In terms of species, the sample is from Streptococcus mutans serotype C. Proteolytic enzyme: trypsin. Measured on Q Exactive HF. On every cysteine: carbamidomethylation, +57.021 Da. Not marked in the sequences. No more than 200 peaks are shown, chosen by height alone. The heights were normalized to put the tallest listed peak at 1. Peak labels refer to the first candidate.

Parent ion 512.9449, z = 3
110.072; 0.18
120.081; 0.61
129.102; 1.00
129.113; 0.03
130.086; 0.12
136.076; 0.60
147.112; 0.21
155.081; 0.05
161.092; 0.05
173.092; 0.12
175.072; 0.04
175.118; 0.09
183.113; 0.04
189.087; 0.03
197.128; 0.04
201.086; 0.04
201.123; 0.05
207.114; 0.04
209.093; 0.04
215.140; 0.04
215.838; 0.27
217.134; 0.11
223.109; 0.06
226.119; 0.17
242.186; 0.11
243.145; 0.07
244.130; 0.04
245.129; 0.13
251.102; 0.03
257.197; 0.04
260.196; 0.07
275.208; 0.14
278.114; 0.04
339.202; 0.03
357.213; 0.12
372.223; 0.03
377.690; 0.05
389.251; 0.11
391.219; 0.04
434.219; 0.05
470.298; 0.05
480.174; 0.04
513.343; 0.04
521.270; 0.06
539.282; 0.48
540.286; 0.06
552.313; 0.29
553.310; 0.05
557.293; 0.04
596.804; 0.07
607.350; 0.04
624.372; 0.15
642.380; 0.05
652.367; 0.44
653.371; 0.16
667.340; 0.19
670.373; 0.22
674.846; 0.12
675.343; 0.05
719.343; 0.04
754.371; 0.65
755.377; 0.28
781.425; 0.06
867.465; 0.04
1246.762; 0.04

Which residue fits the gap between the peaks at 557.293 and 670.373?
The gap equals 113.080 and corresponds to leucine or isoleucine (L/I), which has a residue mass of 113.084.

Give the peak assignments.
129.102 = y1-H2O; 130.086 = y1-NH3; 136.076 = imm. Y; 147.112 = y1; 173.092 = a2; 183.113 = int IS-H2O; 201.086 = b2; 201.123 = int IS; 242.186 = int LK; 243.145 = int NK; 244.130 = int KD; 257.197 = y2-H2O; 275.208 = y2; 278.114 = int YN; 357.213 = int LKD; 372.223 = y3-NH3; 377.690 = y6^2+; 389.251 = y3; 470.298 = int LKDL; 480.174 = int SDYN; 539.282 = b5-H2O; 540.286 = b5-H2O iso1; 552.313 = y4; 557.293 = b5; 642.380 = a6; 652.367 = b6-H2O; 653.371 = b6-H2O iso1; 667.340 = y5; 670.373 = b6; 754.371 = y6; 755.377 = y6 iso1; 867.465 = y7

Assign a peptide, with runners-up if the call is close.
EALKDLISDYNKK
Conf.: 99%

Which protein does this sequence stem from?
ATP-binding cassette domain-containing protein (IGS65_001580, A0AAX1K491), residues 667 to 679 (shared; other genes: 3).

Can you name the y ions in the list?
y1, y2, y3, y4, y5, y6 and y7.

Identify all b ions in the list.
b2, b5 and b6.